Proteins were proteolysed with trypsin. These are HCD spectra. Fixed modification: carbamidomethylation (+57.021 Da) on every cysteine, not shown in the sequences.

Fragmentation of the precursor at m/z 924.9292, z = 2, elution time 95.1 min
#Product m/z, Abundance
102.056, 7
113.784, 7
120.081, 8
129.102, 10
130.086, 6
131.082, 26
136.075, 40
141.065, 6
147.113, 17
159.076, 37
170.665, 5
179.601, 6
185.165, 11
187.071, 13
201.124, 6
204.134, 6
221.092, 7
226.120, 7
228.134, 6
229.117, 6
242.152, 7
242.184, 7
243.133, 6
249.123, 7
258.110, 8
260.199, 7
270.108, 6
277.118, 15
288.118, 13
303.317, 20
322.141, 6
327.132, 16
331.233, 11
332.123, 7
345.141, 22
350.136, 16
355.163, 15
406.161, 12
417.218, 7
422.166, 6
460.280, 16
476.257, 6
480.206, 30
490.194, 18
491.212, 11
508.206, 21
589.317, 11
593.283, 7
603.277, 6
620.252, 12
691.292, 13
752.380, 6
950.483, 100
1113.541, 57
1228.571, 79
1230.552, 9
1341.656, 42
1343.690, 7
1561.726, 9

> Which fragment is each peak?
950.48 [y8], 1228.57 [y10], 1113.54 [y9], 1341.66 [y11], 136.08 [imm(Y)], 159.08 [b2], 480.21 [a5], 131.08 [a2], 345.14 [b4], 508.21 [b5], 490.19 [b5-18], 147.11 [y1], 327.13 [b4-18], 350.14 [int(EGY)], 460.28 [y4], 288.12 [b3], 187.07 [int(EG)], 691.29 [int(PTYEEA)], 620.25 [int(PTYEE)], 491.21 [int(PTYE)], 589.32 [y5], 331.23 [y3], 129.10 [y1-18], 1561.73 [y13], 258.11 [int(AEG)], 260.20 [y2], 332.12 [int(EGY-18)], 242.18 [y2-18], 221.09 [int(GY)], 102.06 [imm(E)], 752.38 [y6], 141.07 [b2-18], 270.11 [b3-18], 603.28 [b6-18], 130.09 [y1-17], 229.12 [int(ID)], 201.12 [int(ID-28)]

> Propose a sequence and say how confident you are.
#1 SAEGYIDYPTYEEALK [secure, 99%]

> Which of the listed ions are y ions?
y1, y2, y3, y4, y5, y6, y8, y9, y10, y11 and y13.